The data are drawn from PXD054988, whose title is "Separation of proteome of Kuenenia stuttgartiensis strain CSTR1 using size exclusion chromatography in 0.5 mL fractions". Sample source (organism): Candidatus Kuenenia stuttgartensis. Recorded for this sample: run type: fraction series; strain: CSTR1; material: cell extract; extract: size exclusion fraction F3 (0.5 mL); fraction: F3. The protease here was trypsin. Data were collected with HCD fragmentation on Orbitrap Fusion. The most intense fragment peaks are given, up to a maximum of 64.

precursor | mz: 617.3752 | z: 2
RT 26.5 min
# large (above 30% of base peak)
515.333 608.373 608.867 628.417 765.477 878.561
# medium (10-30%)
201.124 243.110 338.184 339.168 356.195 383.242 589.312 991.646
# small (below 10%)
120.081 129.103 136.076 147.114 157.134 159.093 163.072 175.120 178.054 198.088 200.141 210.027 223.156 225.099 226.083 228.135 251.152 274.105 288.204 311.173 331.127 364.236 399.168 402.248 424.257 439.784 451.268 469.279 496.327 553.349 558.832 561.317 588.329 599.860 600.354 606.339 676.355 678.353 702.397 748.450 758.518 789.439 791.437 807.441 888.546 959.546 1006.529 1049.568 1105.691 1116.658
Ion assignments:
- y1+ +R, 175.12
- y2+ +L, 288.20
- y3+ +N, 402.25
- y4+ +I, 515.33
- y5+ +I, 628.42
- y6+ +H, 765.48
- y6++, 383.24
- y7+ +I, 878.56
- y7++, 439.78
- y8+ +L, 991.65
- y8++, 496.33
- y9+ +N, 1105.69
- y9++, 553.35
- b2+ +QN, 243.11
- b3+ +L, 356.20
- b4+ +I, 469.28
- b5+ +H, 606.34
- y6-NH3+, 748.45
- b2-H2O+, 225.10
- b2-NH3+, 226.08
- b3-H2O+, 338.18
- b3-NH3+, 339.17
- b4-H2O+, 451.27
- b5-H2O+, 588.33
- b5-NH3+, 589.31
- b6-NH3+, 702.40
- precursor-H2O++, 608.37
- precursor-NH3++, 608.87
- int NL-CO, 200.14
- int IH-CO, 223.16
- int NL, 228.14
- int IH, 251.15
- int LIH, 364.24
Likeliest peptide: QNLIHIINLR
Assignment confidence: 0.99
Not ruled out: none
Modifications: none; Precursor mass error: +0.4 ppm; Bond coverage: 9 of 9; Protein's organism: Kuenenia stuttgartiensis; Order taken from the database: none